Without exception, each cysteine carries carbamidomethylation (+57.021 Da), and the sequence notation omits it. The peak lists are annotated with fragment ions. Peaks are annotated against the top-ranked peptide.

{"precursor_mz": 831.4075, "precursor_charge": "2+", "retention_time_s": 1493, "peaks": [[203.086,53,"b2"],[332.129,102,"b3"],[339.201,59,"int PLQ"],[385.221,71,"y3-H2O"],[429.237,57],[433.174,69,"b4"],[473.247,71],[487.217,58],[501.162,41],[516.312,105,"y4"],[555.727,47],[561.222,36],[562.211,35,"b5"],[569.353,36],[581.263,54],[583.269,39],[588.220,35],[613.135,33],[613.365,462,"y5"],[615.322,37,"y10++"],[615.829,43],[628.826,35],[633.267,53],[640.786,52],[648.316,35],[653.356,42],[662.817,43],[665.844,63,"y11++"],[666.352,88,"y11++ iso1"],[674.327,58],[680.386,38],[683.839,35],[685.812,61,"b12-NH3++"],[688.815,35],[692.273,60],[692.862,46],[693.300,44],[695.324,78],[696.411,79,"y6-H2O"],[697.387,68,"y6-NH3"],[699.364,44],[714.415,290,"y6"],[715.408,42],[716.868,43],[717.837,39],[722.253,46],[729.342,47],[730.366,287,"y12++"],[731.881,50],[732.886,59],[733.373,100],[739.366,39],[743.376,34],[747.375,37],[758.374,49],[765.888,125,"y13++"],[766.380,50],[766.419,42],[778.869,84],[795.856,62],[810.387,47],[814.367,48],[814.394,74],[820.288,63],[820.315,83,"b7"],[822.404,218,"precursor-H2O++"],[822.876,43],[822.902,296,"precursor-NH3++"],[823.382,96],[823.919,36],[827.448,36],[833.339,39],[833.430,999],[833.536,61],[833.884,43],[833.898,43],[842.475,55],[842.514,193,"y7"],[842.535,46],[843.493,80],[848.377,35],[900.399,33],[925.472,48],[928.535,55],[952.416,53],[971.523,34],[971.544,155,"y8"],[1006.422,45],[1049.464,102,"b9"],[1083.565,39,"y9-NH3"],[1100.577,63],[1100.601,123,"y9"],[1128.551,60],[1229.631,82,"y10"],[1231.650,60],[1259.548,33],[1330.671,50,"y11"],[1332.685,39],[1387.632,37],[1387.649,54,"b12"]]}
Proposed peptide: MAETEEEKTPLQQK, probability 99%
Monoisotopic mass: 1660.7978 Da; Precursor mass error: +1.6 ppm; Share of listed intensity explained: 44%; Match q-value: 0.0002; Neutral mass: 1660.800 Da; Specificity: one end was not made by the enzyme; Residues the ladder does not order: L11-Q12, Q13-K14

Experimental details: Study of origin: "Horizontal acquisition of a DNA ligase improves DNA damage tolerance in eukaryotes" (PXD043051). Organism of origin: Adineta vaga. The sample: material: whole animal soluble protein extract. Peptides were produced with trypsin as the protease. MS instrument: timsTOF Pro.